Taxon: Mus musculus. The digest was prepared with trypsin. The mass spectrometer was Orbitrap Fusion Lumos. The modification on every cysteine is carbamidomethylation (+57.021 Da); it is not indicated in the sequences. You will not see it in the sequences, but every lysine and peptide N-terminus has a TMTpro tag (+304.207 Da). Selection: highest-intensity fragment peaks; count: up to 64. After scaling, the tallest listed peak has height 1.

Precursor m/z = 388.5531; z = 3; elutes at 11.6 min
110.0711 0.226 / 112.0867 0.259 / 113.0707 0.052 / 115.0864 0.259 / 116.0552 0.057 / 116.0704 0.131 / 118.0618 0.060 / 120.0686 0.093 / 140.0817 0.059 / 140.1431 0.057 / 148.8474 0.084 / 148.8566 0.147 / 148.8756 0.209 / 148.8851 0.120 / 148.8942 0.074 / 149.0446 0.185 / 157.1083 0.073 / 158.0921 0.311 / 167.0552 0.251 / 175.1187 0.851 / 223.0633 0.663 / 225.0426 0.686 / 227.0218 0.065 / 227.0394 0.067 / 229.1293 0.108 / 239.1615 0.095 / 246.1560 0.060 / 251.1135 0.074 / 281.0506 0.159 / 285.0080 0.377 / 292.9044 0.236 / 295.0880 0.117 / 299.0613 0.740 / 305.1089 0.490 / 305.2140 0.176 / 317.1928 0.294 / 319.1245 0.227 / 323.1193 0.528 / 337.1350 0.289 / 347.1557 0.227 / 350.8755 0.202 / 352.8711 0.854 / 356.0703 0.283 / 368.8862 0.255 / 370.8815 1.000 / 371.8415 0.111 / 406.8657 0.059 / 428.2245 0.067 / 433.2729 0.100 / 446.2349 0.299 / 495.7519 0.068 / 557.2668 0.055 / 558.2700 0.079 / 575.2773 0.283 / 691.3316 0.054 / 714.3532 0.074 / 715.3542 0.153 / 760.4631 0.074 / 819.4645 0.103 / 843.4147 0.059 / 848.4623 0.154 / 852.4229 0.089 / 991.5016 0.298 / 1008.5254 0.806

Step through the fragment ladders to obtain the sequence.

Precursor: m/z 388.5531; charge: 3+; neutral mass: 1162.637 Da.

The y ions, taken from the C-terminus, build up from water plus a proton (19.018):
y1 175.1187: +156.1009 = R
y2 246.1560: +71.0373 = A
y3 317.1928: +71.0368 = A
y4 446.2349: +129.0421 = E
y5 575.2773: +129.0424 = E
Last y -> MH+ (whole peptide): 588.37 = a gap (could be Q + R, after taking off the terminal +304.21, in either order)

These singly charged ions give only part of the sequence: {588.37}EEAAR.

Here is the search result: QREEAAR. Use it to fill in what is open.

588.37 Da is [TMTpro]-QR, whose residues add up to 588.367.
Calculated mass 1162.638 Da; observed 1162.637 Da.

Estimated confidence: very strong
Peaks accounted for:
- 112.0867: R-NH3 immonium
- 157.1083: y1-H2O
- 158.0921: y1-NH3
- 175.1187: y1
- 229.1293: y2-NH3
- 246.1560: y2
- 305.2140: whole tag
- 317.1928: y3
- 428.2245: y4-H2O
- 433.2729: b1
- 446.2349: y4
- 557.2668: y5-H2O
- 575.2773: y5
- 714.3532: y6-NH3